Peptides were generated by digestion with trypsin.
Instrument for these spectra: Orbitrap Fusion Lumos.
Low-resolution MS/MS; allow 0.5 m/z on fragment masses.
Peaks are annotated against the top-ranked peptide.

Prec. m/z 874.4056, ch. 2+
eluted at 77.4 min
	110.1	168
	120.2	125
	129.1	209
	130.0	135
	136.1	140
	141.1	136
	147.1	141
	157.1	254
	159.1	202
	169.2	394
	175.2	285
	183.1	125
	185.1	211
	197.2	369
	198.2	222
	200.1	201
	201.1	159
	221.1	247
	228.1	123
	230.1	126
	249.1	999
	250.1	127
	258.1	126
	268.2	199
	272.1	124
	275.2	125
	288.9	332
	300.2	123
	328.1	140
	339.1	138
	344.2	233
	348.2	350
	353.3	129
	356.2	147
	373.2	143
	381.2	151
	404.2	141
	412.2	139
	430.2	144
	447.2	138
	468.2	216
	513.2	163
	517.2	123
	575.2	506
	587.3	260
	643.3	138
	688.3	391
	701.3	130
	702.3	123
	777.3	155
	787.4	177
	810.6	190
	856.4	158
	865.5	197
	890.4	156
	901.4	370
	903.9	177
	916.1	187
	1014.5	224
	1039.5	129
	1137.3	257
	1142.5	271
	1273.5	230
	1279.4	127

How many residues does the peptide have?
It has 15 residues.

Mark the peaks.
y1 (175.2), y3 (404.2), y5 (575.2), y6 (688.3), y7 (787.4), y8 (901.4), y9 (1014.5), y10 (1142.5), y11 (1273.5), b3 (288.9), y1-18 (157.1), a4 (447.2), parent-18^2 (865.5), W immonium (159.1)

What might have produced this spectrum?
* GC(cam)AWMQLNVLGNNDR - 0.99

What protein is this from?
Putative GNAT family acetyltransferase (SPN3US_0095, G5DEI8), residues 119 to 133.

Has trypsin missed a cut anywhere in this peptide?
Count: 0.

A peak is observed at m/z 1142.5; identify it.
Identity of m/z 1142.5: y10 - the last 10 residues (QLNVLGNNDR), charge 1+.